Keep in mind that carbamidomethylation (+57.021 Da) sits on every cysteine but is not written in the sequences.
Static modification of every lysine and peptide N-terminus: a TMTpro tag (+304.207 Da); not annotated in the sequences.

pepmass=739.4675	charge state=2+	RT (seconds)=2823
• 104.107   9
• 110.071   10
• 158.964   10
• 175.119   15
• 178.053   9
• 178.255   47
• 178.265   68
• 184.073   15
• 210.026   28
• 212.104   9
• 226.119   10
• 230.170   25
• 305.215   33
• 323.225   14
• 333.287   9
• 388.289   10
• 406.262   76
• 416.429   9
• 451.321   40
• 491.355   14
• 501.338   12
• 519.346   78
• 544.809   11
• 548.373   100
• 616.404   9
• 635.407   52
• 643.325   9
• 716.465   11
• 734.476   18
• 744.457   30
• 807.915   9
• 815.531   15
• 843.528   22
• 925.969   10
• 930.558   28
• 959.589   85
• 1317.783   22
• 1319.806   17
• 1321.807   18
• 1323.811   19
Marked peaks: int. PQ = 226.119 | intact tag = 305.215 | b1 = 406.262 | y1 = 451.321 | a2 = 491.355 | b2-H2O = 501.338 | b2 = 519.346 | y2 = 548.373 | b3 = 616.404 | y3 = 635.407 | y4-H2O = 716.465 | y4 = 734.476 | b4 = 744.457 | a5 = 815.531 | b5 = 843.528 | b6 = 930.558 | y6 = 959.589
Possible peptides:
- TLPQVSPK (confidence 99%)
Chemical formula: C55[13C]14H118N12[15N]4O18
Bond coverage: 7 of 7
Species: Mus musculus

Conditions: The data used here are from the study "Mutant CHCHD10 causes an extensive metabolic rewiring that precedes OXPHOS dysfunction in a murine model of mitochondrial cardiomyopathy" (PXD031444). Sample: Mus musculus. The sample: material: heart. The peptides result from digestion with trypsin. Data were collected with HCD fragmentation on Orbitrap Fusion Lumos.